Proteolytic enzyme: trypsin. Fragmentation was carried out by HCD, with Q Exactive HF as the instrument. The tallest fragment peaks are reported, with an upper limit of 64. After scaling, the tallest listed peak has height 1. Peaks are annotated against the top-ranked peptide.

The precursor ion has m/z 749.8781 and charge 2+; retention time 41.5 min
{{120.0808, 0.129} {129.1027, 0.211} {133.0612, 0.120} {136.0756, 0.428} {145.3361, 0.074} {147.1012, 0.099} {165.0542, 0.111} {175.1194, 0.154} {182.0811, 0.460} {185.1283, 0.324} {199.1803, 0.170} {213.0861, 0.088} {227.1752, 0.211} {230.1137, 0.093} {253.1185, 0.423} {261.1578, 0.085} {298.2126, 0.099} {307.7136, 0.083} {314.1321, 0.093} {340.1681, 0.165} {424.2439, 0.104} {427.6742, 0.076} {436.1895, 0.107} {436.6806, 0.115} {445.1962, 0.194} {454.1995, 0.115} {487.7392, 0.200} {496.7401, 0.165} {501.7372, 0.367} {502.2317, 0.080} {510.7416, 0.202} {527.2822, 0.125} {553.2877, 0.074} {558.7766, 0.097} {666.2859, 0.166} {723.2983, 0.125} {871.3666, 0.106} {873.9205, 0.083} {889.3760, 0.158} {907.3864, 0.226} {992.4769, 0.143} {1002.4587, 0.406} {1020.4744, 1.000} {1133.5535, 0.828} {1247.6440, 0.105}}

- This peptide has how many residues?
  Its length is 14 residues.

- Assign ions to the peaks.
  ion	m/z
y1 +Y	182.0811
y2 +A	253.1185
b6	666.2859
b7 +G	723.2983
b9 +PS	907.3864
b9^2	454.1995
b10 +I	1020.4744
b10^2	510.7416
b11 +I	1133.5535
b9-18	889.3760
b9-18^2	445.1962
b10-18	1002.4587
b10-18^2	501.7372
b10-17^2	502.2317
a10	992.4769
internal-IA	185.1283
internal-II-28	199.1803
internal-II	227.1752
internal-IIA	298.2126
immonium Y	136.0756

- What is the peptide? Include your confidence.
  EAEAHQGPSIIIAY (secure)

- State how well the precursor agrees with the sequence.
  Error in ppm: -3.1 (calculated m/z 749.8805).

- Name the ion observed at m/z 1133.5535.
  The annotation at m/z 1133.5535 is b11, which stands for the first 11 residues (EAEAHQGPSII), charge 1+.

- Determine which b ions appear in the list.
  b6, b7, b9, b10 and b11.

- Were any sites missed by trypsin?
  None present.